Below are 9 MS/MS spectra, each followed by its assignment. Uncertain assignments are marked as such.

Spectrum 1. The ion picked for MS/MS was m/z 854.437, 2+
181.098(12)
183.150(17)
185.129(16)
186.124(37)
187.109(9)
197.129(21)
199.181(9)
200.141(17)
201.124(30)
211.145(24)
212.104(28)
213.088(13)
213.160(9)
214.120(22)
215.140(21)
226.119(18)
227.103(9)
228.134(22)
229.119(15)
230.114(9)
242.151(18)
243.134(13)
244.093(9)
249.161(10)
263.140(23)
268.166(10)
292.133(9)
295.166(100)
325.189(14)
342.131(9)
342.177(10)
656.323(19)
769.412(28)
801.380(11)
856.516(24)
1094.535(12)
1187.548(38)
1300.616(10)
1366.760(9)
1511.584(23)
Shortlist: {"AVVGEEALTSDDLLYL": "90%"}
Monoisotopic mass: 1706.8614 Da | Cleavages seen: 4 of 15 | Protein: V-type proton ATPase subunit B, brain isoform (Atp6v1b2, P62814)
Identified fragments:
295.166 → y2
656.323 → b7
769.412 → b8
1187.548 → b12

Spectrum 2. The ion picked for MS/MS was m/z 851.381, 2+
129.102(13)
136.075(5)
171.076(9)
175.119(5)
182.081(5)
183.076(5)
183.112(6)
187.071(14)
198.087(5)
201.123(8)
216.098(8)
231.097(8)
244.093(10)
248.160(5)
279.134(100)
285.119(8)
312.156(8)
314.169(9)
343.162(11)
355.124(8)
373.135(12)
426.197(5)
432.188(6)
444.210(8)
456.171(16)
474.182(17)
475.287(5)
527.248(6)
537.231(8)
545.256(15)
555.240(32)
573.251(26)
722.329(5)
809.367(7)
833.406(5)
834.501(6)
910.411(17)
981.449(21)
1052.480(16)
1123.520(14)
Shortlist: {"(cam)-GTSFEAAATSGGSASSEK": "35%"}
Identified fragments:
722.329 → y8
809.367 → y9
910.411 → y10
981.449 → y11
1052.480 → y12
1123.520 → y13
216.098 → b2
129.102 → y1-H2O
198.087 → b2-H2O
285.119 → b3-H2O
432.188 → b4-H2O
343.162 → EAAA internal

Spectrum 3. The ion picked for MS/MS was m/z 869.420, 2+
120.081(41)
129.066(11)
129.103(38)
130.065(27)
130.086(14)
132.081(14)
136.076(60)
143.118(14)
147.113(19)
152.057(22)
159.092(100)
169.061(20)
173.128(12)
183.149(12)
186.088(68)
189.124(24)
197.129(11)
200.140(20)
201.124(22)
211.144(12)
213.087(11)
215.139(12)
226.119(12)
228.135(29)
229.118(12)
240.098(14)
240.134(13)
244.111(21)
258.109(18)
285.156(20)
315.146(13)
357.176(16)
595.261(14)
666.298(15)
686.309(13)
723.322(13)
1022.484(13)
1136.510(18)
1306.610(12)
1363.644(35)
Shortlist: {"GQVQEVGWHDVAGWLG": "75%"}
Identified fragments:
189.124 → y2
186.088 → b2
285.156 → b3
1136.510 → b10
1306.610 → b12
1363.644 → b13
1022.484 → y9-H2O
169.061 → b2-NH3
228.135 → VAG internal
315.146 → AGW internal
357.176 → VQE internal
159.092 → immonium W

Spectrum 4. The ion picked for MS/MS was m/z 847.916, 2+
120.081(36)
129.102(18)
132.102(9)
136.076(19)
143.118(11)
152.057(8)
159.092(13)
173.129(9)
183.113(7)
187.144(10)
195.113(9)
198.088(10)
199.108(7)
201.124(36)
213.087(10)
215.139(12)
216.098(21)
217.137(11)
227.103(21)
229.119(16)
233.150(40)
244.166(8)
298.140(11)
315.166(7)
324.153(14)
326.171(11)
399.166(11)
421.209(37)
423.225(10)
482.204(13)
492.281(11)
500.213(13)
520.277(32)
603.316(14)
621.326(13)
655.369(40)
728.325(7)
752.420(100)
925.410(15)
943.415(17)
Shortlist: {"EVSQPDWTPPPEVTL": "90%"}
Monoisotopic mass: 1693.8199 Da | Cleavages seen: 5 of 14 | Protein: Protein disulfide-isomerase A4 (Pdia4, P08003)
Identified fragments:
132.102 → y1
233.150 → y2
655.369 → y6
752.420 → y7
229.119 → b2
943.415 → b8
215.139 → y2-H2O
298.140 → b3-H2O
925.410 → b8-H2O
201.124 → a2
195.113 → PP internal
198.088 → SQ-H2O internal
199.108 → TP internal
213.087 → PD internal
216.098 → SQ internal
227.103 → PE internal
315.166 → VSQ internal
324.153 → PPE internal
326.171 → PEV internal
399.166 → PDW internal
421.209 → PPPE internal
423.225 → PPEV internal
500.213 → PDWT internal
520.277 → PPPEV internal
621.326 → PPPEVT internal
159.092 → immonium W

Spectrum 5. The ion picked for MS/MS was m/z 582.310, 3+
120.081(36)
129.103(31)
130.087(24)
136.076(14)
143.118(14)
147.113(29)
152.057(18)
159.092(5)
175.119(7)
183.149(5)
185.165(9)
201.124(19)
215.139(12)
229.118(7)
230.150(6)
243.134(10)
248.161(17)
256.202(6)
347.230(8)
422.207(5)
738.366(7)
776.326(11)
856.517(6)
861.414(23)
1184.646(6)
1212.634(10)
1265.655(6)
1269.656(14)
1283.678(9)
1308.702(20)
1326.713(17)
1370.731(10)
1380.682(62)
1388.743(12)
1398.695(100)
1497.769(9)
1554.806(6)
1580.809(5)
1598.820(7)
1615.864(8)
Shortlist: not identified

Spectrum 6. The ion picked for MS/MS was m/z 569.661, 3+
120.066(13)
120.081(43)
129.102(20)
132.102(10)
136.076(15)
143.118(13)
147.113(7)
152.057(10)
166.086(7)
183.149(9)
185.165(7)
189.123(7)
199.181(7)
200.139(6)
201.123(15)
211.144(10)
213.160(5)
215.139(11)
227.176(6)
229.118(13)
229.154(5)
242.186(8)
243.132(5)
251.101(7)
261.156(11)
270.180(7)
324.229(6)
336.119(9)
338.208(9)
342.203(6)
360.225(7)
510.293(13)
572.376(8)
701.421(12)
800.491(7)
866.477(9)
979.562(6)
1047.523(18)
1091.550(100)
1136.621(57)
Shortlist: {"KEGGLGPLNIPLLADVT": "60%"}
Identified fragments:
120.066 → y1
866.477 → b9
979.562 → b10
201.123 → y2-H2O

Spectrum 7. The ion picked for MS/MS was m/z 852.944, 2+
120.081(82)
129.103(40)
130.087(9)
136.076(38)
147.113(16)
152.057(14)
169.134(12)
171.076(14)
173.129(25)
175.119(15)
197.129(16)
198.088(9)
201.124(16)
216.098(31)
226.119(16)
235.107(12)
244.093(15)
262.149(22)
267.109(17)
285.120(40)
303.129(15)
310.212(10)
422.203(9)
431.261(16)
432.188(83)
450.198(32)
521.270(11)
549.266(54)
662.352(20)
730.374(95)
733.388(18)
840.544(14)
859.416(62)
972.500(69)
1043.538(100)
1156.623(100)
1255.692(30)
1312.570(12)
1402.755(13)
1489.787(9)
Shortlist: {"(cam)-ASSFVLALEPELESR": "70%"}
Identified fragments:
175.119 → y1
262.149 → y2
730.374 → y6
859.416 → y7
972.500 → y8
1043.538 → y9
1156.623 → y10
1255.692 → y11
1402.755 → y12
1489.787 → y13
216.098 → b2
303.129 → b3
450.198 → b4
549.266 → b5
662.352 → b6
733.388 → b7
198.088 → b2-H2O
285.120 → b3-H2O
432.188 → b4-H2O
422.203 → a4
521.270 → a5
235.107 → SF internal
120.081 → immonium F

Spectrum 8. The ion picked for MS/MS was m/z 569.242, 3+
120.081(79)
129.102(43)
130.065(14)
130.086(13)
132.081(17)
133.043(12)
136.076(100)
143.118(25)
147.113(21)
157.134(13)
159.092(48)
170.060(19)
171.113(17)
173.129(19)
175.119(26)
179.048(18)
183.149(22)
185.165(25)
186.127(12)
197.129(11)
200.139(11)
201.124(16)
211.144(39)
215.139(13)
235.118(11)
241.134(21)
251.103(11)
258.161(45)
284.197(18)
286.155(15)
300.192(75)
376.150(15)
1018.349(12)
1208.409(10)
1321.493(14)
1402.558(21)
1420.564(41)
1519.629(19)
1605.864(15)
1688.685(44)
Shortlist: {"WVVIGDENYGEGSSR with a calcium ion in place of two protons (+37.947 Da) (unlocalised)": "40%"}
Identified fragments:
175.119 → y1
1208.409 → y11
1321.493 → y12
1420.564 → y13
1519.629 → y14
286.155 → b2
1018.349 → y9-H2O
1402.558 → y13-H2O
258.161 → a2
136.076 → immonium Y
159.092 → immonium W

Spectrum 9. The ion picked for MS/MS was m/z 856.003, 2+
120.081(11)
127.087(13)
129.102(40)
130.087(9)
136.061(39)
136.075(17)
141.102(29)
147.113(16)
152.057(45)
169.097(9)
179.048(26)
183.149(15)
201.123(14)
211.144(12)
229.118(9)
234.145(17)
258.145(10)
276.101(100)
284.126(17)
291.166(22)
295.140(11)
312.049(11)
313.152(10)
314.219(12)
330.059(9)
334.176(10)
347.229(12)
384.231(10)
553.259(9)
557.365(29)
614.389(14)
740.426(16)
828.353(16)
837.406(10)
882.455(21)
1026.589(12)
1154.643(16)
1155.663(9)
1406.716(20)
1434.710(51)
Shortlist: {"KK(cam)ELEEIVQPIISK": "40%", "(cam)-KKELEEIVQPIISK": "20%", "K(cam)KELEEIVQPIISK": "10%"}
The peaks do not settle the modification site.
Identified fragments for the leading candidate:
147.113 → y1
234.145 → y2
347.229 → y3
557.365 → y5
1155.663 → y10
314.219 → b2
1026.589 → b8
1154.643 → b9
129.102 → y1-H2O
130.087 → y1-NH3

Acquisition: The sample material stems from Mus musculus. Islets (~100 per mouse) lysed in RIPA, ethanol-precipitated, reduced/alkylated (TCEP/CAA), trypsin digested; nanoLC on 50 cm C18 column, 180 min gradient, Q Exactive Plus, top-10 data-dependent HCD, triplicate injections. The proteins had been digested by trypsin. Fragment peaks have been charge-reduced to 1+ wherever their charge could be determined.